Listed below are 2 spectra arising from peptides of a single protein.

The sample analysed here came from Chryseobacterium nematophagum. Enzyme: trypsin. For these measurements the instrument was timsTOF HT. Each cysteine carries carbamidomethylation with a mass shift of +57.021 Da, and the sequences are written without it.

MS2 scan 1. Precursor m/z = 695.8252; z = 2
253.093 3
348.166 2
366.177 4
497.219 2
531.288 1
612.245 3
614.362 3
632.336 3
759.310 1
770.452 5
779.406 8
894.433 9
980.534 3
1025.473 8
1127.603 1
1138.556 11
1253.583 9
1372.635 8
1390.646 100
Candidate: HDLMDFTIENR
ID confidence: near certain
Not ruled out: nothing close
Fragment matches:
- 1390.646: precursor
- 1138.556: y9
- 1253.583: y10
- 894.433: y7
- 1025.473: y8
- 779.406: y6
- 366.177: b3
- 612.245: b5
- 253.093: b2
- 632.336: y5
- 348.166: b3-H2O
- 497.219: b4
- 759.310: b6
- 531.288: y4

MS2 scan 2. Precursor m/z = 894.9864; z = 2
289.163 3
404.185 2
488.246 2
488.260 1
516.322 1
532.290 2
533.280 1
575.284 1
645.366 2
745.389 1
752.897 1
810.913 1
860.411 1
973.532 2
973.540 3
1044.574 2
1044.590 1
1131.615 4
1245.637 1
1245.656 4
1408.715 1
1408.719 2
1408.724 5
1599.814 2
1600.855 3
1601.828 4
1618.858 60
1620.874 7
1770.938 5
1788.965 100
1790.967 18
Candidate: GIPIYNSAGSALIKDNR
ID confidence: near certain
Not ruled out: nothing close
Fragment matches:
- 1788.965: precursor
- 1618.858: y15
- 1601.828: y15-NH3
- 1245.656: y12
- 1131.615: y11
- 289.163: y2
- 1600.855: y15-H2O
- 973.540: y9
- 404.185: y3
- 532.290: y4
- 1044.574: y10
- 1408.719: y13
- 645.366: y5
- 575.284: int PIYNS
- 745.389: b7
- 752.897: y14-NH3²⁺

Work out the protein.
T9SS C-terminal target domain-containing protein (D1632_13320, A0A3M7L755).

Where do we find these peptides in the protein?
HDLMDFTIENR (45-55), GIPIYNSAGSALIKDNR (74-90).

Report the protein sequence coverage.
28 out of 866 residues (3%).